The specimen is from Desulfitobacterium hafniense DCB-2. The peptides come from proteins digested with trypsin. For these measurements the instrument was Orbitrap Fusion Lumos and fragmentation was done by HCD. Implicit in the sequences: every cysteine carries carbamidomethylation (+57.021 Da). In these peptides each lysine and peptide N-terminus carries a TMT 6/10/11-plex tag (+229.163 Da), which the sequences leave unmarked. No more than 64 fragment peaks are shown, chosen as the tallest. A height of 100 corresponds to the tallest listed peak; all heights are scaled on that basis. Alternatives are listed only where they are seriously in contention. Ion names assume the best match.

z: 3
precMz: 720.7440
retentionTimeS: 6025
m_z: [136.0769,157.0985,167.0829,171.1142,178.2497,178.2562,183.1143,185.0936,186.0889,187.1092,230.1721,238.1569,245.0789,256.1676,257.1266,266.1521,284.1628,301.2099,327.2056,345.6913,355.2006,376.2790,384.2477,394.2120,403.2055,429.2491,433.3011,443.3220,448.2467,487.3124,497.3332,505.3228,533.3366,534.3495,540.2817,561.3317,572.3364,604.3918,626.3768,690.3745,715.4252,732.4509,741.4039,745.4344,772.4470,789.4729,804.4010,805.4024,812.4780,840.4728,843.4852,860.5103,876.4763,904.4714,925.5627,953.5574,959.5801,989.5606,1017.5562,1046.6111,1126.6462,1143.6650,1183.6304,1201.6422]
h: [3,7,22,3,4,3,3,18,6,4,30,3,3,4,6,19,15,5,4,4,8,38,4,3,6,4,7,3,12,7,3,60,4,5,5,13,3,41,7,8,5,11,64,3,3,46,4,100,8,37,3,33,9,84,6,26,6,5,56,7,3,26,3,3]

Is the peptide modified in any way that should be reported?
Yes, it bears oxidation on M2.

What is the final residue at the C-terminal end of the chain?
It is lysine (K).

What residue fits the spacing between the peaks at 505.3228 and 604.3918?
They sit 99.0690 apart, and that matches valine (V) (residue mass 99.0684).

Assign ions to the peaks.
376.2790 = y1+ +K | 505.3228 = y2+ +E | 604.3918 = y3+ +V | 732.4509 = y4+ +Q | 789.4729 = y5+ +G | 860.5103 = y6+ +A | 959.5801 = y7+ +V | 1046.6111 = y8+ +S | 1143.6650 = y9+ +P | 572.3364 = y9++ | 301.2099 = b1+ +A | 448.2467 = b2+ +M[Oxidation] | 561.3317 = b3+ +I | 690.3745 = b4+ +E | 805.4024 = b5+ +D | 904.4714 = b6+ +V | 1017.5562 = b7+ +I | 1201.6422 = b9+ +PS | 487.3124 = y2-H2O+ | 715.4252 = y4-NH3+ | 772.4470 = y5-NH3+ | 843.4852 = y6-NH3+ | 1126.6462 = y9-NH3+ | 384.2477 = b2-CH4SO+ | 497.3332 = b3-CH4SO+ | 626.3768 = b4-CH4SO+ | 741.4039 = b5-CH4SO+ | 840.4728 = b6-CH4SO+ | 953.5574 = b7-CH4SO+ | 1183.6304 = b9-H2O+ | 533.3366 = a3+ | 876.4763 = a6+ | 989.5606 = a7+ | 157.0985 = PS-CO internal | 167.0829 = PS-H2O internal | 171.1142 = VA internal | 185.0936 = PS internal | 186.0889 = GQ internal | 187.1092 = SV internal | 245.0789 = ED internal | 257.1266 = AGQ internal | 266.1521 = PSV-H2O internal | 284.1628 = PSV internal | 355.2006 = PSVA internal | 540.2817 = PSVAGQ internal | 230.1721 = intact tag

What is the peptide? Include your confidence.
AM[Oxidation]IEDVIPSVAGQVEK, very strong, 99%

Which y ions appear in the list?
y1, y2, y3, y4, y5, y6, y7, y8 and y9.

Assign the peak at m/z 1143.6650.
m/z 1143.6650 is assigned as y9+, that is, the last 9 residues (PSVAGQVEK), charge 1+.